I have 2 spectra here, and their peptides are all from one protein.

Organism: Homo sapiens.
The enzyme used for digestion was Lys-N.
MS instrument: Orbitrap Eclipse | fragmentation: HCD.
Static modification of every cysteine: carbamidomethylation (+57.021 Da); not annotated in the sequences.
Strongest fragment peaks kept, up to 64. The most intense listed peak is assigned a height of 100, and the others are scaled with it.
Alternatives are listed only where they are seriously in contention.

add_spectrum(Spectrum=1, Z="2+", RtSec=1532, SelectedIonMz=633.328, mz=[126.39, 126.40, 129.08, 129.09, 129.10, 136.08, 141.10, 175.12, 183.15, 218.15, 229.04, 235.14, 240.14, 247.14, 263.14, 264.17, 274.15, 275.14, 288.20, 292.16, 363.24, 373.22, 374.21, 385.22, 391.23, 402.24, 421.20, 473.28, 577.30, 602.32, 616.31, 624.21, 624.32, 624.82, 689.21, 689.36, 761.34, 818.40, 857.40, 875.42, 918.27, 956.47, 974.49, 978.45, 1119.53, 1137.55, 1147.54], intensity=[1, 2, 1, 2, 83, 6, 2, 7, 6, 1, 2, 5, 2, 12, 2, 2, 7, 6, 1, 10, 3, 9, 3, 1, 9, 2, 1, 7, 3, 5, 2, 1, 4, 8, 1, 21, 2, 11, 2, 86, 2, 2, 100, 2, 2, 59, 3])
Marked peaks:
- y1, 175.12
- y2, 288.20
- y3, 402.24
- y4, 473.28
- y5, 602.32
- y6, 689.36
- y7, 818.40
- y8, 875.42
- y9, 974.49
- y10, 1137.55
- b2, 292.16
- b3, 391.23
- b5, 577.30
- b9, 978.45
- y3-NH3, 385.22
- y8-H2O, 857.40
- y9-H2O, 956.47
- y10-H2O, 1119.53
- b2-H2O, 274.15
- b2-NH3, 275.14
- b3-H2O, 373.22
- b3-NH3, 374.21
- a2, 264.17
- a3, 363.24
- precursor-H2O 2+, 624.32
- internal YV-CO, 235.14
- internal YV, 263.14
- imm. Y, 136.08
Putative peptide: KYVGESEANIR
Match probability: 0.99

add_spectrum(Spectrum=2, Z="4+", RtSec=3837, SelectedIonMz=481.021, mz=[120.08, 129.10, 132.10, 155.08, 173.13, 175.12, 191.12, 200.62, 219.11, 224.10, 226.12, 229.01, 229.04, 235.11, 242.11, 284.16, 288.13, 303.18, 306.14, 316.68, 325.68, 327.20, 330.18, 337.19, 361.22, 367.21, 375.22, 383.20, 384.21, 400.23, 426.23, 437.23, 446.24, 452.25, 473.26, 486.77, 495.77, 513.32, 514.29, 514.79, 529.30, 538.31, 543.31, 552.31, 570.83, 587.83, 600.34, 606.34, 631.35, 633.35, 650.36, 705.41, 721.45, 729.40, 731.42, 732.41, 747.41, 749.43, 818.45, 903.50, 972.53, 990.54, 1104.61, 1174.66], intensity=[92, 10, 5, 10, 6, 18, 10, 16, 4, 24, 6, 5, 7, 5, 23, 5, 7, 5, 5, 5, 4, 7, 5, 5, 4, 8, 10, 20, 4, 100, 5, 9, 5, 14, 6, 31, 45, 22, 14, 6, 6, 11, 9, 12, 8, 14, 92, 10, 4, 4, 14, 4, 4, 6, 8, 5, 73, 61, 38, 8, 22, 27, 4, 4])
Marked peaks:
- y1, 175.12
- y2, 303.18
- y3, 400.23
- y3 2+, 200.62
- y4, 513.32
- y5, 600.34
- y6, 747.41
- y7, 818.45
- b3, 367.21
- b6, 650.36
- b6 2+, 325.68
- b7, 749.43
- b7 2+, 375.22
- b9, 903.50
- b9 2+, 452.25
- b10, 990.54
- b10 2+, 495.77
- b11 2+, 552.31
- b12, 1174.66
- b12 2+, 587.83
- y3-NH3, 383.20
- b6-H2O 2+, 316.68
- b7-H2O, 731.42
- b7-NH3, 732.41
- b10-H2O, 972.53
- b10-H2O 2+, 486.77
- b11-H2O 2+, 543.31
- internal PG, 155.08
- internal AF-CO, 191.12
- internal AF, 219.11
- internal PGS-H2O, 224.10
- internal PQ, 226.12
- internal FS, 235.11
- internal PGS, 242.11
- internal PSV, 284.16
- internal AFS-H2O, 288.13
- internal AFS, 306.14
- internal SLPQ, 426.23
- imm. F, 120.08
Putative peptide: KTHPSVVPGSIAFSLPQR
Match probability: 0.99

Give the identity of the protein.
Vesicle-fusing ATPase (NSF, P46459).

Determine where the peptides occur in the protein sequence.
KTHPSVVPGSIAFSLPQR (50-67), KYVGESEANIR (293-303).

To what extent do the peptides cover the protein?
They cover 29 of 744 residues (4%).